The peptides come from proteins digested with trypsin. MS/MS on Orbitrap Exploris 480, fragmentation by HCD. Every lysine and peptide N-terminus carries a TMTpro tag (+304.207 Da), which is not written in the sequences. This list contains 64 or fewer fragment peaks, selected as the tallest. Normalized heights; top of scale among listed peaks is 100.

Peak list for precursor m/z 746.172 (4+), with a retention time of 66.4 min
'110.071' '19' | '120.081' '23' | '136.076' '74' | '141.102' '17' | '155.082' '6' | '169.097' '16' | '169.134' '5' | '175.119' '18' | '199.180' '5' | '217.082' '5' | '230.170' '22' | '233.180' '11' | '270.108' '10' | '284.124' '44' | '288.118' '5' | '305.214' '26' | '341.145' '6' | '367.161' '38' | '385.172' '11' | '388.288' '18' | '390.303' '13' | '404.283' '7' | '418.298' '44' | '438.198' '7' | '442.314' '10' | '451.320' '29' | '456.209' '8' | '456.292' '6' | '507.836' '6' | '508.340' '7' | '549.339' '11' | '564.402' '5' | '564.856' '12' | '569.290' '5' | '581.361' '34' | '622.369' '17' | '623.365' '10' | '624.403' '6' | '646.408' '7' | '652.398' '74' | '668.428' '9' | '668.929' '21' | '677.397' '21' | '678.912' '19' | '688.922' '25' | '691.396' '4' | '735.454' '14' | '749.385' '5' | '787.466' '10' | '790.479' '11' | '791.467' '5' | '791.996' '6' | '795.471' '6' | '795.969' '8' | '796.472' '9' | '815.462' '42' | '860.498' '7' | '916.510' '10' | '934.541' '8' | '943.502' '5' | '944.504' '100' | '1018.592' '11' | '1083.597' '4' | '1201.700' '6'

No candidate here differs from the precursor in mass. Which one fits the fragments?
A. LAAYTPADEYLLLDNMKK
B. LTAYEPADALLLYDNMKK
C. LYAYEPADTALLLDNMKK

C = LYAYEPADTALLLDNMKK. Matched b and y ions stand at 9 for A, 6 for B and 13 for C.

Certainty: 0.99
Peak annotations:
| m/z | ion |
|---|---|
| 944.504 | b5 |
| 136.076 | immonium Y |
| 652.398 | b3 |
| 418.298 | b1 |
| 284.124 | int PAD |
| 815.462 | b4 |
| 581.361 | b2 |
| 451.320 | y1 |
| 305.214 | whole tag |
| 678.912 | y6 2+ |
| 141.102 | int PA-CO |
| 622.369 | y5 2+ |
| 169.097 | int PA |
| 735.454 | y7 2+ |
| 390.303 | a1 |
| 564.856 | y4 2+ |
| 385.172 | int PADT |
| 787.466 | a4 |
| 916.510 | a5 |
| 270.108 | int ADT-H2O |
| 442.314 | y2 2+ |
| 456.209 | int PADTA |
| 508.340 | y3 2+ M+1 |
| 791.996 | y8 2+ |
| 507.836 | y3 2+ |
| 624.403 | a3 |
| 288.118 | int ADT |
| 217.082 | int DT |
| 569.290 | int PADTAL |